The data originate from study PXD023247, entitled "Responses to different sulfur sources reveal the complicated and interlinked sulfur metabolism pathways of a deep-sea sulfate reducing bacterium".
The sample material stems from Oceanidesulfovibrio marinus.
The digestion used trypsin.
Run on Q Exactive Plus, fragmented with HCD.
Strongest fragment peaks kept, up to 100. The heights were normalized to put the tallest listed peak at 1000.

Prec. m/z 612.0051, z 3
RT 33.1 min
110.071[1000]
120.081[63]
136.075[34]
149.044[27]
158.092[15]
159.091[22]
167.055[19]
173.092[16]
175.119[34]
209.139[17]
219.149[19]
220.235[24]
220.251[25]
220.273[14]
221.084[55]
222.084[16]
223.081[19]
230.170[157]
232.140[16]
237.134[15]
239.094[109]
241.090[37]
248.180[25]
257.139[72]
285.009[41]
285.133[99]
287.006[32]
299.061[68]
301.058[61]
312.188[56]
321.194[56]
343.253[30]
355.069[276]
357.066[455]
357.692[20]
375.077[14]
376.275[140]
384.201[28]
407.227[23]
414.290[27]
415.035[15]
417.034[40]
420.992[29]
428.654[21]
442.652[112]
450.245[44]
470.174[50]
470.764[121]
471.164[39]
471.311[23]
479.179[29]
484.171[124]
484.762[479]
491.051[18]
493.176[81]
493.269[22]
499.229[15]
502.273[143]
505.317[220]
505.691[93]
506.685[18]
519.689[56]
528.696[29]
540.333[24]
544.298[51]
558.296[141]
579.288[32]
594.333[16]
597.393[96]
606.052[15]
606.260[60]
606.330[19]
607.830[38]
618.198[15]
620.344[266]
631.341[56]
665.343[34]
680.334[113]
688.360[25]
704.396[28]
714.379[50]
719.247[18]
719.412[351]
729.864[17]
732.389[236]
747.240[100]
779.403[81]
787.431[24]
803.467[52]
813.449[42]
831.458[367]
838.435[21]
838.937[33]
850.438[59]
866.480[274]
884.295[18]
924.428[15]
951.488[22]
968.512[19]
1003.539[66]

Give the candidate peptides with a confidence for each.
(tmt)-LAGC(cam)TVHFVDEK(tmt)
Reliability: very high

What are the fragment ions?
110.071 is Imm-H, 120.081 is Imm-F, 209.139 is internal VH-CO, 230.170 is intact tag, 237.134 is internal VH, 257.139 is internal HF-CO, 285.133 is internal HF, 343.253 is b1, 376.275 is y1, 384.201 is internal VHF, 414.290 is b2, 471.311 is b3, 484.762 is b7(2+), 493.269 is y6-H2O(2+), 499.229 is internal HFVD, 502.273 is y6(2+), 505.317 is y2, 558.296 is b8(2+), 606.330 is p-NH3(3+), 607.830 is b9(2+), 620.344 is y3, 631.341 is b4, 665.343 is b10(2+), 704.396 is a5, 714.379 is b5-H2O, 719.412 is y4, 729.864 is b11(2+), 732.389 is b5, 803.467 is a6, 813.449 is b6-H2O, 831.458 is b6, 866.480 is y5, 968.512 is b7, 1003.539 is y6

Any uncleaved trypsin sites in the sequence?
No site was missed.

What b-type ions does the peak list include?
b1, b2, b3, b4, b5, b6, b7, b8, b9, b10 and b11.